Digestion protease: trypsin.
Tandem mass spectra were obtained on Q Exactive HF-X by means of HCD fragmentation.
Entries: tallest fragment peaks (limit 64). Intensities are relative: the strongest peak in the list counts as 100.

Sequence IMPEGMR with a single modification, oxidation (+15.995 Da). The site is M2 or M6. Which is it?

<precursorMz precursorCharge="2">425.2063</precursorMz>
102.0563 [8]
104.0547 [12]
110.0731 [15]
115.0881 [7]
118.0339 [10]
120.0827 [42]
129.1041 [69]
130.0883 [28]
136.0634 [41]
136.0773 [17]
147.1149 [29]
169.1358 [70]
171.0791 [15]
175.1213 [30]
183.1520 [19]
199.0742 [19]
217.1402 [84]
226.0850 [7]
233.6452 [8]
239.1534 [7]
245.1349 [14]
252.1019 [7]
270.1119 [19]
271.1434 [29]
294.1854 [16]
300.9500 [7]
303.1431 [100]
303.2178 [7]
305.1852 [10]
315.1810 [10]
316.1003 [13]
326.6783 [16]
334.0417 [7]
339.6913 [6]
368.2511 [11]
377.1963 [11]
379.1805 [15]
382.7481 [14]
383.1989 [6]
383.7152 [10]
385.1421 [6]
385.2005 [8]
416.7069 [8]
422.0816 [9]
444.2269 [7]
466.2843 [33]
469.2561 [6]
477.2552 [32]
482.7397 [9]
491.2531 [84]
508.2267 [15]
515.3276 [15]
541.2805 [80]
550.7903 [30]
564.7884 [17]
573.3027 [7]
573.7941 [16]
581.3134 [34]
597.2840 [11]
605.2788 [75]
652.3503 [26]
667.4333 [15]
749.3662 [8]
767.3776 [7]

IMPEGM[Oxidation]R, with M6 as the site. ion(s): y5^2 at 303.1431, y3 at 379.1805 and y5 at 605.2788 | fits: M6 | does not fit: M2.

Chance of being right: 0.90
Annotated peaks:
175.1213 → y1
379.1805 → y3
508.2267 → y4
605.2788 → y5
303.1431 → y5^2
245.1349 → b2
315.1810 → y3-64
444.2269 → y4-64
541.2805 → y5-64
271.1434 → y5-64^2
217.1402 → a2
102.0563 → imm(E)
104.0547 → imm(M)